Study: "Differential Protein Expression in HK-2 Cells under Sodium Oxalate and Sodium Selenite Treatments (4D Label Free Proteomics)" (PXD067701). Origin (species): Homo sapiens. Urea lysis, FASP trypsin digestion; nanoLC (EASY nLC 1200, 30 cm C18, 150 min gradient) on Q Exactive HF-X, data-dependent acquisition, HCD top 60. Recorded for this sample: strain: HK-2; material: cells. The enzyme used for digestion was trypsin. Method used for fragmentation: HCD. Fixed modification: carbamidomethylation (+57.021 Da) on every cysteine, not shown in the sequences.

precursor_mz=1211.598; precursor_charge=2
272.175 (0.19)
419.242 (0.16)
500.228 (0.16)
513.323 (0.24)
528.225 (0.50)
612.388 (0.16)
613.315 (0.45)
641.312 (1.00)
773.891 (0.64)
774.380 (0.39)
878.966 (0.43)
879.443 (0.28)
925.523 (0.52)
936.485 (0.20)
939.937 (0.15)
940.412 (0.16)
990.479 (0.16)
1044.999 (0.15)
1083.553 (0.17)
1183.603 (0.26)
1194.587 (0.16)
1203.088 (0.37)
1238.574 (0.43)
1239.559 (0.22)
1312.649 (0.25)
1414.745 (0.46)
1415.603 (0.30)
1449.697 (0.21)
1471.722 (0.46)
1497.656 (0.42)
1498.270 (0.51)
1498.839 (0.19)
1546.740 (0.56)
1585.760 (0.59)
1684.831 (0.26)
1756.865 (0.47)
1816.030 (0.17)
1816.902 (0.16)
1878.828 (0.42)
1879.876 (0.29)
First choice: GSEGLYMVNGPPHFTESTVFPR
Confidence: fairly high, 90%
Modifications: none
Formula: C109H160N28O33S
Monoisotopic mass: 2421.1423 Da
Share of listed intensity explained: 22%
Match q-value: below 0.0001
From protein: Eukaryotic translation initiation factor 2A (EIF2A, Q9BY44)
Organism: Homo sapiens
Precursor neutral mass: 2421.181 Da
Ions assigned:
272.175 (0.19) y2
419.242 (0.16) y3
500.228 (0.16) ?
513.323 (0.24) ?
528.225 (0.50) ?
612.388 (0.16) ?
613.315 (0.45) ?
641.312 (1.00) ?
773.891 (0.64) ?
774.380 (0.39) ?
878.966 (0.43) ?
879.443 (0.28) ?
925.523 (0.52) ?
936.485 (0.20) y8
939.937 (0.15) ?
940.412 (0.16) ?
990.479 (0.16) ?
1044.999 (0.15) ?
1083.553 (0.17) y9
1183.603 (0.26) ?
1194.587 (0.16) ?
1203.088 (0.37) p-NH3++
1238.574 (0.43) ?
1239.559 (0.22) ?
1312.649 (0.25) ?
1414.745 (0.46) y12
1415.603 (0.30) ?
1449.697 (0.21) ?
1471.722 (0.46) y13
1497.656 (0.42) ?
1498.270 (0.51) ?
1498.839 (0.19) ?
1546.740 (0.56) ?
1585.760 (0.59) y14
1684.831 (0.26) y15
1756.865 (0.47) ?
1816.030 (0.17) ?
1816.902 (0.16) ?
1878.828 (0.42) ?
1879.876 (0.29) ?
Looks chimeric with: FGGEHIPNSPFHVLACDPLPHEEEPSEVPQLR (3+, m/z 1212.27): b5 (528.225) | y5 (612.388) | b6 (641.312) | y10 (1183.603) | y11 (1312.649) | y12 (1449.697)